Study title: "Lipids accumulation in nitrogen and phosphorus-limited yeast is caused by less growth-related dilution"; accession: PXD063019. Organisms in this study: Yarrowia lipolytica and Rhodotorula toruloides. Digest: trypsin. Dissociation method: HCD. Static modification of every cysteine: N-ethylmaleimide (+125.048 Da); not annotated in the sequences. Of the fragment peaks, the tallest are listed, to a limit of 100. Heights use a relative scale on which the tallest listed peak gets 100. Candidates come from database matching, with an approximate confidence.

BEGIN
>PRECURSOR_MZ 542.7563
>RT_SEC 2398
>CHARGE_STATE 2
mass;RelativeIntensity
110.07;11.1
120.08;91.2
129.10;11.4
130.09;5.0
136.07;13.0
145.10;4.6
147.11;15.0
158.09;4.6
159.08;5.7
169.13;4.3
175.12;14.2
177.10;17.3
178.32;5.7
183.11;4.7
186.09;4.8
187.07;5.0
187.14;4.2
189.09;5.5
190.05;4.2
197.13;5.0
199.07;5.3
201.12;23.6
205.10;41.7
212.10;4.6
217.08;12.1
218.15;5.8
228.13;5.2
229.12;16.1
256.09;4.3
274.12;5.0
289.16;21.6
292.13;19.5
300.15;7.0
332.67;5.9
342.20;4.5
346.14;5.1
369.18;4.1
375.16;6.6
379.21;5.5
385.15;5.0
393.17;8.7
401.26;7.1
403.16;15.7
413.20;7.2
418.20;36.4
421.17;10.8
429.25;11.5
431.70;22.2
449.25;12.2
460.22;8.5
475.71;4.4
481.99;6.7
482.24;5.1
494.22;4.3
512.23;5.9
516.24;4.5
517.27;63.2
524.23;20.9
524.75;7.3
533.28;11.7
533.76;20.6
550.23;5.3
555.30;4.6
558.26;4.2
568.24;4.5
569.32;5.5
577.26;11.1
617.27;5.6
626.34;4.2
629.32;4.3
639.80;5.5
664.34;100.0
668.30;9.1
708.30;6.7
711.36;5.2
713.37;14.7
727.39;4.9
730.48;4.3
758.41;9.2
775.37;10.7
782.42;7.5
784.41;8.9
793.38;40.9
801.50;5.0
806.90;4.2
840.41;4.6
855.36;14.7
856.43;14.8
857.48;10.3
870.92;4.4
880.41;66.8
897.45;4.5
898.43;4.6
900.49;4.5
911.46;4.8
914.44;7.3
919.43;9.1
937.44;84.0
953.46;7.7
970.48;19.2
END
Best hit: FGSEFVENR
Estimated confidence: high, 99%
Mods: none; Elemental formula: C48H69N13O16; Precursor error: -0.4 ppm; Matched intensity: 60%; Observed mass: 1083.498 Da
Assignments:
- 120.08: F immonium
- 158.09: y1-NH3
- 175.12: y1
- 177.10: a2
- 189.09: internal-SE-CO
- 199.07: internal-SE-H2O
- 201.12: internal-VE-CO
- 205.10: b2
- 217.08: internal-SE
- 229.12: internal-VE
- 274.12: b3-H2O
- 289.16: y2
- 292.13: b3
- 332.67: y5^2
- 393.17: a4
- 403.16: b4-H2O
- 418.20: y3
- 421.17: b4
- 431.70: y7-H2O^2
- 460.22: y8-H2O^2
- 517.27: y4
- 550.23: b5-H2O
- 568.24: b5
- 664.34: y5
- 775.37: y6-H2O
- 793.38: y6
- 880.41: y7
- 919.43: y8-H2O
- 937.44: y8